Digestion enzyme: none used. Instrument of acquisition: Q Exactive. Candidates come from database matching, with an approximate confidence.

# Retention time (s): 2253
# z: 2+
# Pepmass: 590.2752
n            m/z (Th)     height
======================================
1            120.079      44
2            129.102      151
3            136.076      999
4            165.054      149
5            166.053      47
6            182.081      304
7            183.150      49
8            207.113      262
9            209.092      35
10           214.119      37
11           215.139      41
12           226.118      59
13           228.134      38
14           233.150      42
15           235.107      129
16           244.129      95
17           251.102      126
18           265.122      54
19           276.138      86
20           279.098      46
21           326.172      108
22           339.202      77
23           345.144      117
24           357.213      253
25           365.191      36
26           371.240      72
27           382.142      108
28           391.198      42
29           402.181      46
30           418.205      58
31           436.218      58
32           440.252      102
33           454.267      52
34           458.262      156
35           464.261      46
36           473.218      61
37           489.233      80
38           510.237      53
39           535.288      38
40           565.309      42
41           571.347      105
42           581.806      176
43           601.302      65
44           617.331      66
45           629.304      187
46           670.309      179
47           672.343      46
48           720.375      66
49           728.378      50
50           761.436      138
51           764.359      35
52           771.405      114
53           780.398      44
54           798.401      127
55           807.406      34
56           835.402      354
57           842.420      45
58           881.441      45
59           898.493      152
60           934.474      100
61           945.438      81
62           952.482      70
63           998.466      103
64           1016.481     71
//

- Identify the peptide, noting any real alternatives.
  YAM[Oxidation]KPIDYY
Certainty: almost certain

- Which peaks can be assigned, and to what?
  136.076 immonium Y | 182.081 y1 | 207.113 a2 | 235.107 b2 | 251.102 int(DY-28) | 276.138 int(M[Oxidation]K) | 279.098 int(DY) | 326.172 int(PID) | 345.144 y2 | 382.142 b3 | 418.205 b7^2 | 454.267 int(KPID) | 473.218 y7^2 | 489.233 int(PIDY) | 510.237 b4 | 670.309 y5 | 720.375 b6 | 771.405 b7-64 | 780.398 y6-18 | 798.401 y6 | 807.406 a7 | 835.402 b7 | 881.441 y7-64 | 945.438 y7 | 952.482 y8-64 | 998.466 b8 | 1016.481 y8
Another precursor seems to contribute: QPLNVGVAHVM[Oxidation]/2 at m/z 590.81, with 166.053 y1 | 226.118 b2 | 265.122 y2 | 339.202 b3 | 402.181 y3 | 629.304 y6 | 728.378 y7 | 842.420 y8